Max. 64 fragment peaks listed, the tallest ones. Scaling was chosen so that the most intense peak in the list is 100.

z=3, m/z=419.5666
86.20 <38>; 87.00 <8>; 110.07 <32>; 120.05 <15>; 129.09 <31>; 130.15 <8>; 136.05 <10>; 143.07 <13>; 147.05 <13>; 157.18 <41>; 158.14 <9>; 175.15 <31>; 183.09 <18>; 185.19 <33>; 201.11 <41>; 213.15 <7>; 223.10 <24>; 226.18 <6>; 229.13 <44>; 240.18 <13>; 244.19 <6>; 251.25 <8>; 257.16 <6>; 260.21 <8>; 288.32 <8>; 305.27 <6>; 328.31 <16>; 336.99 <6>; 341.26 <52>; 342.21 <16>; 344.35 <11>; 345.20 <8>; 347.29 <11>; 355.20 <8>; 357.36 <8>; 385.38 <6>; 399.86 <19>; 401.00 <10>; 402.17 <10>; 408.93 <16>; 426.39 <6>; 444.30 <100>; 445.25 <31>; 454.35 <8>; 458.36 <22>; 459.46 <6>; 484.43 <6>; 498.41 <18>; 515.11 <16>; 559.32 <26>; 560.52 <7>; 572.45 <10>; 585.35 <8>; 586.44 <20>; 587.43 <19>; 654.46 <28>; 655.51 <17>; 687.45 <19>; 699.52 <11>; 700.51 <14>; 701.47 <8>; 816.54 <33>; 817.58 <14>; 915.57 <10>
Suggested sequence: LDLVEKDPTAR
Probability correct: 0.99
Precursor error: +0.6 ppm | Matched intensity: 48% | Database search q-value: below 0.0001 | Protein: Rab11b (TGME49_320480, A0A125YTY7) | Position in protein: 127-137 | Measured neutral mass: 1255.678 Da
Ion assignments:
175.15	y1
347.29	y3
444.30	y4
559.32	y5
687.45	y6
344.35	y6++
816.54	y7
408.93	y7++
915.57	y8
458.36	y8++
515.11	y9++
572.45	y10++
229.13	b2
157.18	y1-H2O
426.39	y4-H2O
399.86	y7-H2O++
201.11	a2
86.20	imm(L/I)
445.25	y4 isotope
560.52	y5 isotope
817.58	y7 isotope

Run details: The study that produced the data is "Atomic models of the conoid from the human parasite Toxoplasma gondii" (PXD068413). The sample was sourced from Toxoplasma gondii. The protein sample was treated with trypsin for digestion. Instrument used: Orbitrap Eclipse. MS2 resolution: low (0.5 m/z tolerance).